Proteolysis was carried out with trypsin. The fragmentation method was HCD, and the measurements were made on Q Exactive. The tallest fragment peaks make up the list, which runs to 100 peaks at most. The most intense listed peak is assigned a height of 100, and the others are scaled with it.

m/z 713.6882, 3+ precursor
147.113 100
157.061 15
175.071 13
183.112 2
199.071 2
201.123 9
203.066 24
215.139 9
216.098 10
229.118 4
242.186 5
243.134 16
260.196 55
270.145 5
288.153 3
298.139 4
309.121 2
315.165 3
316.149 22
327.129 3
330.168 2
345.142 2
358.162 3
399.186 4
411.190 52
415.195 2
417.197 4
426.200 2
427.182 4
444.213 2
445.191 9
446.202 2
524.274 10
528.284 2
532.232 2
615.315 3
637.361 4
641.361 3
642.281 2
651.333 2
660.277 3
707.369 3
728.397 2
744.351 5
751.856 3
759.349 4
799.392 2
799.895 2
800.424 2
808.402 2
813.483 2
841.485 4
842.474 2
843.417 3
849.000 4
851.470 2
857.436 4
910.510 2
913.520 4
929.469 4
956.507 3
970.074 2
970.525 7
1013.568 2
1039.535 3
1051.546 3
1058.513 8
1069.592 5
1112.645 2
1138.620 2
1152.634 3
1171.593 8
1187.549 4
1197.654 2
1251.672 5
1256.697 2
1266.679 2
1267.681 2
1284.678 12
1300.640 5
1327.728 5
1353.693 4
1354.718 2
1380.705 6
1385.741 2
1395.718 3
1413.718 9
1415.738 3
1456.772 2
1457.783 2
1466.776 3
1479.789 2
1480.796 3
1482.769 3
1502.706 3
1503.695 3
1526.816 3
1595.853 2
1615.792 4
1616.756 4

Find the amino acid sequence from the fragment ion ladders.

Since the precursor at m/z 713.6882 has charge 3+, its neutral mass is 2138.043 Da.

Start at 19.018 (water plus a proton) and follow the y series from the C-terminus:
y1 147.113: +128.095 = K
y2 260.196: +113.083 = L/I
y3 411.190: +150.994 = C(+47.98)
y4 524.274: +113.084 = L/I
y5 637.361: +113.087 = L/I
y 1051.546: +414.185 = a gap of unknown composition
y 1251.672: +200.126 = maybe L/I + S, or T + V; order not shown
y 1380.705: +129.033 = E
y 1479.789: +99.084 = V
Difference between MH+ and the last y ion: 659.26 = a gap of unknown composition

From the N-terminus, the b series, with one proton (1.007) as its origin:
b2 203.066: +202.059 = maybe A + M, or D + S; order not shown
b3 316.149: +113.083 = L/I
b4 445.191: +129.042 = E
b5 532.232: +87.041 = S
b6 660.277: +128.045 = Q
b7 759.349: +99.072 = V
b 1502.706: +743.357 = a gap of unknown composition
b 1615.792: +113.086 = L/I

Together the steps give [202.059]LESQVE[200.126][414.185]LLC(+47.98)LK, with each open stretch written as its mass. Each L may be isoleucine.

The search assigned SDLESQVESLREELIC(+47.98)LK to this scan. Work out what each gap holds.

202.059 Da is SD, whose residues add up to 202.059.
200.126 Da is SL, whose residues add up to 200.116.
414.185 Da is REE, whose residues add up to 414.186.
The peptide's calculated mass is 2138.041 Da.

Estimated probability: 90%
Fragment matches: {"y1": 147.113, "y2": 260.196, "y3": 411.190, "b2": 203.066, "b3": 316.149, "LE internal": 243.134, "a2": 175.071, "SQ internal": 216.098, "y4": 524.274, "b4": 445.191, "LE-CO internal": 215.139, "SL internal": 201.123, "y11": 1380.705, "y10": 1251.672, "y2-H2O": 242.186, "DL internal": 229.118, "b14": 1615.792, "b3-H2O": 298.139, "a4": 417.197, "y5": 637.361, "b7": 759.349, "b4-H2O": 427.182, "b13^2": 751.856, "ESQ-H2O internal": 327.129, "a3": 288.153, "y8": 1051.546, "b13": 1502.706, "SQV internal": 315.165, "b6": 660.277, "y12+i": 1480.796, "DLE internal": 358.162, "LES internal": 330.168, "b5": 532.232, "ESQV internal": 444.213, "y12": 1479.789, "b6-H2O": 642.281, "b14-NH3^2": 799.895, "REE internal": 415.195, "b14^2": 808.402, "b14-H2O^2": 799.392, "ESQ internal": 345.142, "SL-H2O internal": 183.112}